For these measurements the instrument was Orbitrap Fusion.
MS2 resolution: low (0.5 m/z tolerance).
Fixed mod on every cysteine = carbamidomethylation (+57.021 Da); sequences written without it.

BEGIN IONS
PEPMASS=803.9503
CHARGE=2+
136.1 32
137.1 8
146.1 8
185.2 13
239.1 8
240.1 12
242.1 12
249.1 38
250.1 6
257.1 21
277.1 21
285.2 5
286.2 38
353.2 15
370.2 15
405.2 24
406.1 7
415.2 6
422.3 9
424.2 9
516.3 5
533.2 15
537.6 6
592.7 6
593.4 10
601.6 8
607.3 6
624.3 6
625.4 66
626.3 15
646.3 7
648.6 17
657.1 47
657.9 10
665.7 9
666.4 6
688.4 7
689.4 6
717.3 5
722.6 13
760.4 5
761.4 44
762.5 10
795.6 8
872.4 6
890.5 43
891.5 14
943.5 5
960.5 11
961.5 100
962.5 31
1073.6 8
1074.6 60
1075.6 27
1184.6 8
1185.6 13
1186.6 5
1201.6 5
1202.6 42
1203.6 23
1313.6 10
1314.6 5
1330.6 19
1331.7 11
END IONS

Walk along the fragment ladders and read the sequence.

Taking the precursor at m/z 803.9503 with its charge of 2+, we get a neutral mass of 1605.886 Da.

y ions in order from the C-terminus, measured from water plus a proton (19.018):
y(n) 185.2: +166.2 = an unread stretch
y(n) 286.2: +101.0 = T
y(n) 415.2: +129.0 = E
y(n) 625.4: +210.2 = tentatively L/I + P, order unknown
y(n) 761.4: +136.0 = an unread stretch
y(n) 890.5: +129.1 = E
y(n) 961.5: +71.0 = A
y(n) 1074.6: +113.1 = L/I
y(n) 1202.6: +128.0 = K/Q
y(n) 1330.6: +128.0 = K/Q
Difference between MH+ and the last y ion: 276.3 = tentatively E + F, or E + M(+15.99), or L/I + Y, order unknown

b-ion ladder, read starting at the N-terminus, from a single proton (1.007):
b2 277.1: +276.1 = tentatively E + F, or E + M(+15.99), or L/I + Y, order unknown
b3 405.2: +128.1 = K/Q
b4 533.2: +128.0 = K/Q
b5 646.3: +113.1 = L/I
b6 717.3: +71.0 = A

Combined: (276.1 Da)(K/Q)(K/Q)LAE(136.0 Da)(210.2 Da)ET(166.2 Da). These steps give only the mass of each gap. L is written for L/I.

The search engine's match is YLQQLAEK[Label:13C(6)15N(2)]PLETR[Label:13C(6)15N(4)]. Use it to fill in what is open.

The gap of 276.1 is YL, calculated 276.147.
The gap of 136.0 is K[Label:13C(6)15N(2)], calculated 136.109.
The gap of 210.2 is PL, calculated 210.137.
The gap of 166.2 is R[Label:13C(6)15N(4)], calculated 166.109.
The whole peptide comes to 1605.885 Da, against 1605.886 measured.

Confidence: 0.99
Identified fragments: y1 = 185.2, a2 = 249.1, b2 = 277.1, y2 = 286.2, b3 = 405.2, b3 M+1 = 406.1, y3 = 415.2, b4-NH3 = 516.3, b4 = 533.2, y5-H2O = 607.3, y5 = 625.4, y5 M+1 = 626.3, b5 = 646.3, y11-H2O++ = 657.1, y11++ = 665.7, b6 = 717.3, y12++ = 722.6, y6 = 761.4, y6 M+1 = 762.5, y7-H2O = 872.4, y7 = 890.5, y7 M+1 = 891.5, y8-H2O = 943.5, y8 = 961.5, y8 M+1 = 962.5, y9 = 1074.6, y9 M+1 = 1075.6, y10-H2O = 1184.6, y10-NH3 = 1185.6, y10-NH3 M+1 = 1186.6, y10 = 1202.6, y10 M+1 = 1203.6, y11-NH3 = 1313.6, y11-NH3 M+1 = 1314.6, y11 = 1330.6, y11 M+1 = 1331.7